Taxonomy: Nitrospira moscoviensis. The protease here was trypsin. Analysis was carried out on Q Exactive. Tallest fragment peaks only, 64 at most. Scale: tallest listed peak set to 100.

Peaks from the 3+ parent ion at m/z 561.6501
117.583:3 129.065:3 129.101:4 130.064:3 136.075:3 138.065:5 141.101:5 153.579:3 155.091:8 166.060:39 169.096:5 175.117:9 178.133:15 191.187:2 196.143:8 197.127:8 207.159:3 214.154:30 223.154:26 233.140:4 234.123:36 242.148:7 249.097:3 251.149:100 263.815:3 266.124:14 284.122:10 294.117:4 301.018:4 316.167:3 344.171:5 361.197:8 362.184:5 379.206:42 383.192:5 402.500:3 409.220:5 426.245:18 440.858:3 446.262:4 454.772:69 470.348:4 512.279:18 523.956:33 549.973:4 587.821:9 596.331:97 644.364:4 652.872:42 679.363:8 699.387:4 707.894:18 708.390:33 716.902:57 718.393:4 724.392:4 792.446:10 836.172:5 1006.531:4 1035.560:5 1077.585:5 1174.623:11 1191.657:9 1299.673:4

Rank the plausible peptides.
LHQIPADVLNRPGPR (prob. 99%)

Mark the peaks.
- 141.10: internal PA-CO
- 169.10: internal PA
- 175.12: y1
- 214.15: internal QI-CO
- 223.15: a2
- 233.14: b2-H2O
- 242.15: internal QI
- 251.15: b2
- 266.12: internal HQ
- 284.12: internal PAD
- 361.20: b3-H2O
- 362.18: b3-NH3
- 379.21: b3
- 383.19: internal PADV
- 409.22: y4-NH3
- 426.25: y4
- 446.26: y8-NH3++
- 454.77: y8++
- 523.96: y14+++
- 587.82: y11-NH3++
- 596.33: y11++
- 644.36: y12-NH3++
- 652.87: y12++
- 679.36: y6-NH3
- 707.89: y13-H2O++
- 708.39: y13-NH3++
- 716.90: y13++
- 792.45: y7-NH3
- 1006.53: y9-NH3
- 1077.59: y10-NH3
- 1174.62: y11-NH3
- 1191.66: y11